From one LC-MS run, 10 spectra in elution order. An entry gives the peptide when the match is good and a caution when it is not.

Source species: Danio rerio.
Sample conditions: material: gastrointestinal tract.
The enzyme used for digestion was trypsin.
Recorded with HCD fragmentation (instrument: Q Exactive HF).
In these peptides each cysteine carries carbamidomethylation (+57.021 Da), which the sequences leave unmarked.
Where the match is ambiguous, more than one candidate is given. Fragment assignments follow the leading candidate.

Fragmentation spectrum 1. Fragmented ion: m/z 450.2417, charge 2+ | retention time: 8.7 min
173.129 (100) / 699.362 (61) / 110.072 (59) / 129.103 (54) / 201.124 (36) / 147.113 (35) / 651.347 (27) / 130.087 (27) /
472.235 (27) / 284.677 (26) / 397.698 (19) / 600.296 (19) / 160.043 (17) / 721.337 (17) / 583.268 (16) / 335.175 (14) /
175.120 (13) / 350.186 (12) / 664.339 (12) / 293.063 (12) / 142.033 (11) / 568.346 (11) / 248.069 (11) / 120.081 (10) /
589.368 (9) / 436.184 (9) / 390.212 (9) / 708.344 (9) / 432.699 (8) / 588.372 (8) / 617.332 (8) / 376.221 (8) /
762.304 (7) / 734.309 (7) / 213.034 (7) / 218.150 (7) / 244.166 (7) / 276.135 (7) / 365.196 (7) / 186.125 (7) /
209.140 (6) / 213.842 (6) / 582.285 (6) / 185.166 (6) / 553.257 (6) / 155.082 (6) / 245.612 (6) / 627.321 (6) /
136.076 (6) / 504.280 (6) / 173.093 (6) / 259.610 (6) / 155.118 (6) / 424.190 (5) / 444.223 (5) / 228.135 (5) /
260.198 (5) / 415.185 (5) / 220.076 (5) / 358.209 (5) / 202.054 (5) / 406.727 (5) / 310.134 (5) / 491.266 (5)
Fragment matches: 147.113 -> y1 | 335.175 -> y3 | 472.235 -> y4 | 600.296 -> y5 | 699.362 -> y6 | 350.186 -> y6^2 | 406.727 -> y7^2 | 201.124 -> b2 | 129.103 -> y1-18 | 130.087 -> y1-17 | 583.268 -> y5-17 | 173.129 -> a2 | 228.135 -> internal-VQ | 365.196 -> internal-VQH | 110.072 -> immonium H
Peptide matches:
- SLVQHGMK 0.99

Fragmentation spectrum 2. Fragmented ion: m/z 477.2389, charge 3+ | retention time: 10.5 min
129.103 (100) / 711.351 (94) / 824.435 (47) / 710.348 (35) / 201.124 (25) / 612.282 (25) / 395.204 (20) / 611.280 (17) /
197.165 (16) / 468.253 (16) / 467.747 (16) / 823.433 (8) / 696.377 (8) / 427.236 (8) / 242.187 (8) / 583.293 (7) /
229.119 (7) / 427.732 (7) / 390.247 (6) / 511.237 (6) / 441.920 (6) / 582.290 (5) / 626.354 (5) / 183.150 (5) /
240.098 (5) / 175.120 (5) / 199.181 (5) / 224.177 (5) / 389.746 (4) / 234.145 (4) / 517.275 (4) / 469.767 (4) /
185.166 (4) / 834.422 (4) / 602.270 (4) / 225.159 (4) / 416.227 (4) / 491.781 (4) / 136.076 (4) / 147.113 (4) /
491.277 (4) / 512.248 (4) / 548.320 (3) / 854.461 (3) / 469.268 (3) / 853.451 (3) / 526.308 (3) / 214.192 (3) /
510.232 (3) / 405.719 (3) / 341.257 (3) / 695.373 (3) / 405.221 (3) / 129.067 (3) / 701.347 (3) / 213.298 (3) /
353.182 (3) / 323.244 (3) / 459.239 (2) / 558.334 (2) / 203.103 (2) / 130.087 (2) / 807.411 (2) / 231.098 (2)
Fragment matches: 147.113 -> y1 | 602.270 -> y10^2 | 129.103 -> y1-18 | 130.087 -> y1-17 | 611.280 -> y5-64 | 199.181 -> a2
Peptide matches:
- LIDKDGIHDM(ox)EK 0.60

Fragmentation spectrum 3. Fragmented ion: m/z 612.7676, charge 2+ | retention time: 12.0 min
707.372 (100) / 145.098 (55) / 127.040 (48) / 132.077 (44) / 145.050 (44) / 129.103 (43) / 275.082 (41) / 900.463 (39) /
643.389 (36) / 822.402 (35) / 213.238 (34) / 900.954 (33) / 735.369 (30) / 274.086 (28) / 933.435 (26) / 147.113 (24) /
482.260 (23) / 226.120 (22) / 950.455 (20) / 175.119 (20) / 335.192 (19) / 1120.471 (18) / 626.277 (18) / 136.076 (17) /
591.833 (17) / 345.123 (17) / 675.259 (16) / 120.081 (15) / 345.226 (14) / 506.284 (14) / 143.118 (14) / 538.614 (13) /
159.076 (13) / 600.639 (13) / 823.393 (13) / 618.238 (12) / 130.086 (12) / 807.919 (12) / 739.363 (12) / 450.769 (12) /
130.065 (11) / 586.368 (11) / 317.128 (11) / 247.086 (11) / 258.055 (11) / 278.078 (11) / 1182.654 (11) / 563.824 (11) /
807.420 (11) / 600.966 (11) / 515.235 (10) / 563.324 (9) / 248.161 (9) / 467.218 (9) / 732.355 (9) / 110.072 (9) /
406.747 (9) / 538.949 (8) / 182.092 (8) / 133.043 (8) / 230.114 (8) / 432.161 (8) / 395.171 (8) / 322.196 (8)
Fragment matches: 147.113 -> y1 | 248.161 -> y2 | 335.192 -> y3 | 482.260 -> y4 | 707.372 -> y6 | 822.402 -> y7 | 950.455 -> y8 | 275.082 -> b2 | 129.103 -> y1-18 | 130.086 -> y1-17 | 933.435 -> y8-17 | 467.218 -> y8-17^2 | 258.055 -> b2-17 | 247.086 -> a2 | 120.081 -> immonium F | 133.043 -> immonium C(cam)
Peptide matches:
- NCQDPQFSTK 0.99

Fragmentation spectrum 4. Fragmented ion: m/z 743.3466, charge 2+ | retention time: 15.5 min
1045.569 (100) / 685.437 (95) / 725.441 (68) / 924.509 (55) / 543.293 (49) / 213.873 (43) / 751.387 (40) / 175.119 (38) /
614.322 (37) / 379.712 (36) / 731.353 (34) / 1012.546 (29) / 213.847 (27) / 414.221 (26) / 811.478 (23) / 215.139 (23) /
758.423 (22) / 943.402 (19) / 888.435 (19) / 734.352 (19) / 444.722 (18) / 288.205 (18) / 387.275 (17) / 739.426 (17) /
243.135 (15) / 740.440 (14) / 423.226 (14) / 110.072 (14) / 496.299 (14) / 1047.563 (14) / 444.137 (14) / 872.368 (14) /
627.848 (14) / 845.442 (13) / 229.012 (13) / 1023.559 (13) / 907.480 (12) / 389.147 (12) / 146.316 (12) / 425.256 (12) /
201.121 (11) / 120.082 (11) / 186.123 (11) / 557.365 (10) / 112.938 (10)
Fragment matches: 175.119 -> y1 | 543.293 -> y5 | 614.322 -> y6 | 751.387 -> y7 | 888.435 -> y8 | 444.722 -> y8^2 | 872.368 -> b7 | 943.402 -> b8 | 734.352 -> p-18^2 | 110.072 -> immonium H | 120.082 -> immonium F
Peptide matches:
- SFFESHHAPAAER 0.90

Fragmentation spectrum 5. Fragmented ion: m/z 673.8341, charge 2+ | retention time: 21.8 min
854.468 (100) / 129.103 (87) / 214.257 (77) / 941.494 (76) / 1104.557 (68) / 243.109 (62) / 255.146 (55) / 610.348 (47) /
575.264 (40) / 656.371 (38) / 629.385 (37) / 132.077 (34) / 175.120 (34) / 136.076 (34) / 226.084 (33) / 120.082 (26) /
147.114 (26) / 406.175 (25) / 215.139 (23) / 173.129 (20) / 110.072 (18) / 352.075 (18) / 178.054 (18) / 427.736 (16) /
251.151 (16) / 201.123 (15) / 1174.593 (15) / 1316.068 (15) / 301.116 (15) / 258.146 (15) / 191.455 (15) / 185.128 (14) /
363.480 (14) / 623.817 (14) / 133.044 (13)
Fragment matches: 175.120 -> y1 | 854.468 -> y7 | 427.736 -> y7^2 | 941.494 -> y8 | 1104.557 -> y9 | 243.109 -> b2 | 406.175 -> b3 | 226.084 -> b2-17 | 251.151 -> internal-HI | 110.072 -> immonium H | 120.082 -> immonium F | 136.076 -> immonium Y
Peptide matches:
- NQYSPGFQHIR 0.90

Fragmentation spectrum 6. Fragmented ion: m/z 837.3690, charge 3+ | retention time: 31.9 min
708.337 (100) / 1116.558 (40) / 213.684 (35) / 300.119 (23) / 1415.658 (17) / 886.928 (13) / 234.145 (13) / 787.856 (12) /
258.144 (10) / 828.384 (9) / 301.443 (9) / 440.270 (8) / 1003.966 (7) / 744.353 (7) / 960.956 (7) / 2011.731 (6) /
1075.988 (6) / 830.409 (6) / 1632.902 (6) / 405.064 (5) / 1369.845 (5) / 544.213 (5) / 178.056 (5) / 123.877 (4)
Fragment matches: 440.270 -> y3 | 830.409 -> y7 | 744.353 -> y14^2 | 787.856 -> y15^2 | 886.928 -> y17^2 | 1003.966 -> y19^2 | 1075.988 -> y21^2 | 828.384 -> y16-18^2
Peptide matches:
- EDDGSSFVVSGAGVEEDSSTDHRK 0.90

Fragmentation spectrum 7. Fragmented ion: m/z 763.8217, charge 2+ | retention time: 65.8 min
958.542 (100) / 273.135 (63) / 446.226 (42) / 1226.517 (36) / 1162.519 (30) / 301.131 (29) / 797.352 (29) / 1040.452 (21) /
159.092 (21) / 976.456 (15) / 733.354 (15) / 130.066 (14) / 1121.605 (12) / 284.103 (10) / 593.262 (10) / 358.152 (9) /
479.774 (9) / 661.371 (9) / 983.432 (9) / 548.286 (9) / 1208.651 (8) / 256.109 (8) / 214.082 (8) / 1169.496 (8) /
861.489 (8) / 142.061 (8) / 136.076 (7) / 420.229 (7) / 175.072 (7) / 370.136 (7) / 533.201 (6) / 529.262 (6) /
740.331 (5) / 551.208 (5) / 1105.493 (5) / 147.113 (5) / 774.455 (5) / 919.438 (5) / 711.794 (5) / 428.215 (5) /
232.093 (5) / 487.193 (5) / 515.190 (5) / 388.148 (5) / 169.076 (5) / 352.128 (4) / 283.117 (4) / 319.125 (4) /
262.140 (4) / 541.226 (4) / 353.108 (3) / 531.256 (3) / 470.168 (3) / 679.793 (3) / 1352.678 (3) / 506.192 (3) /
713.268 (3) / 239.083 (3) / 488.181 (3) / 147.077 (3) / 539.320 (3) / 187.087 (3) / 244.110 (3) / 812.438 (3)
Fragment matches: 147.113 -> y1 | 262.140 -> y2 | 446.226 -> y4 | 593.262 -> y5 | 740.331 -> y6 | 797.352 -> y7 | 983.432 -> y8 | 1040.452 -> y9 | 1169.496 -> y10 | 1226.517 -> y11 | 301.131 -> b2 | 358.152 -> b3 | 487.193 -> b4 | 428.215 -> y4-18 | 529.262 -> y5-64 | 733.354 -> y7-64 | 919.438 -> y8-64 | 976.456 -> y9-64 | 1105.493 -> y10-64 | 1162.519 -> y11-64 | 283.117 -> b2-18 | 284.103 -> b2-17 | 470.168 -> b4-17 | 713.268 -> b6-17 | 273.135 -> a2 | 244.110 -> internal-WG | 159.092 -> immonium W
Peptide matches:
- NWGEGWGFM(ox)PSDK 0.99
Apparently also in the isolation window: SSGSSYPSLLQCLK, 2+, precursor 763.88. Ions: 175.072 -> b2 | 232.093 -> b3 | 319.125 -> b4 | 420.229 -> y3 | 548.286 -> y4 | 661.371 -> y5 | 774.455 -> y6 | 861.489 -> y7 | 958.542 -> y8 | 1121.605 -> y9

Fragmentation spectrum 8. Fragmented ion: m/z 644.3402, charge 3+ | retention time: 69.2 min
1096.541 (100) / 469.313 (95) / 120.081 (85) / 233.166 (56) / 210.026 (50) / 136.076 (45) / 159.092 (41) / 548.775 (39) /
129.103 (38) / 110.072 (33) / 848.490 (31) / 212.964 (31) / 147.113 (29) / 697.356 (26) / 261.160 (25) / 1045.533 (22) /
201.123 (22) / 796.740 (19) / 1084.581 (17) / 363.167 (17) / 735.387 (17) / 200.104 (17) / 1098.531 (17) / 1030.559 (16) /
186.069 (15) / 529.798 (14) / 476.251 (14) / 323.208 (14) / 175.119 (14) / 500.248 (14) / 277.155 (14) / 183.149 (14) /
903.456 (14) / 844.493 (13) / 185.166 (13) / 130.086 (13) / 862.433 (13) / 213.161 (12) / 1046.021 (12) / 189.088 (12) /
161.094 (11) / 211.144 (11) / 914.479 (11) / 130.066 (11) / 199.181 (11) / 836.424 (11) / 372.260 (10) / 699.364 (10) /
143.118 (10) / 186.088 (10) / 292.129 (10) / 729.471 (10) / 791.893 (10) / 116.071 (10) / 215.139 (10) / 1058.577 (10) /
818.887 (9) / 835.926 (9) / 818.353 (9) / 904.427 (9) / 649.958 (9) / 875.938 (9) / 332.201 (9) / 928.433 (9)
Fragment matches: 175.119 -> y1 | 862.433 -> y7 | 500.248 -> y8^2 | 1096.541 -> y9 | 548.775 -> y9^2 | 835.926 -> y14^2 | 261.160 -> b2 | 332.201 -> b3 | 791.893 -> y13-17^2 | 233.166 -> a2 | 363.167 -> internal-AQY | 476.251 -> internal-AQYL | 110.072 -> immonium H | 120.081 -> immonium F | 136.076 -> immonium Y | 836.424 -> y14^2 isotope
Peptide matches:
- IFAQYLVPHNLETTER 0.90

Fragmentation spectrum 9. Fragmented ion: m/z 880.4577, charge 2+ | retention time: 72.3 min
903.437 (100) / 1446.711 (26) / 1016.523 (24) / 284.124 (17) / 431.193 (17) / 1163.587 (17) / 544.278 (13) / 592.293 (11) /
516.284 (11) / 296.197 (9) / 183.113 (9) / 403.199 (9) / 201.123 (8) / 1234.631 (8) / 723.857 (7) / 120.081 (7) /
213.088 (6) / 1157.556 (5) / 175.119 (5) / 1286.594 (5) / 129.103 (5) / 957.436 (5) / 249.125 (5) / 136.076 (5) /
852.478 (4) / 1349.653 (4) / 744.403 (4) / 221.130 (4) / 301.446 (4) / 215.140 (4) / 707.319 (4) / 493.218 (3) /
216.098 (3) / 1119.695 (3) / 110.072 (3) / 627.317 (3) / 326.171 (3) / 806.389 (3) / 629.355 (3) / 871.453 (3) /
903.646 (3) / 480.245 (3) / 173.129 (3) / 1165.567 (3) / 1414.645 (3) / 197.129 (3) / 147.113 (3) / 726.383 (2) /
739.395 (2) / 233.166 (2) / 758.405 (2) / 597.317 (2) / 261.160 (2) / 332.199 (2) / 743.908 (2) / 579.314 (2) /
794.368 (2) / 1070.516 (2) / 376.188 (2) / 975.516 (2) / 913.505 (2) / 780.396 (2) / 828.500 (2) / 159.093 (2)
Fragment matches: 175.119 -> y1 | 493.218 -> y4 | 592.293 -> y5 | 707.319 -> y6 | 806.389 -> y7 | 903.437 -> y8 | 1016.523 -> y9 | 1163.587 -> y10 | 1234.631 -> y11 | 1349.653 -> y12 | 1446.711 -> y13 | 723.857 -> y13^2 | 780.396 -> y14^2 | 201.123 -> b2 | 597.317 -> b6 | 744.403 -> b7 | 183.113 -> b2-18 | 296.197 -> b3-18 | 579.314 -> b6-18 | 726.383 -> b7-18 | 173.129 -> a2 | 871.453 -> p-18^2 | 197.129 -> internal-PV | 213.088 -> internal-PD | 215.140 -> internal-TL | 233.166 -> internal-FL-28 | 261.160 -> internal-FL | 284.124 -> internal-PDA | 326.171 -> internal-LPD | 332.199 -> internal-AFL | 431.193 -> internal-PDAF | 544.278 -> internal-PDAFL | 120.081 -> immonium F
Peptide matches:
- VTLPDAFLPVDVCSAR 0.99

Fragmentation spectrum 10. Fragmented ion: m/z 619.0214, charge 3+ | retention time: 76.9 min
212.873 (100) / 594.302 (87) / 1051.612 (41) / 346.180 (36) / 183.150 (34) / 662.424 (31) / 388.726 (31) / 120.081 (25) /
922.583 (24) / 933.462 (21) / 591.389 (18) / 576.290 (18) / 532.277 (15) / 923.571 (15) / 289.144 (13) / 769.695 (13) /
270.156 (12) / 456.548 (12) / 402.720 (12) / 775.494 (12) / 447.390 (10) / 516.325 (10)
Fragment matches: 591.389 -> y5 | 662.424 -> y6 | 775.494 -> y7 | 922.583 -> y8 | 1051.612 -> y9 | 594.302 -> b5 | 346.180 -> b6^2 | 402.720 -> b7^2 | 933.462 -> b8 | 576.290 -> b5-18 | 289.144 -> b5-17^2 | 120.081 -> immonium F
Peptide matches:
- ERPPNPIEFLAAFLLK 0.90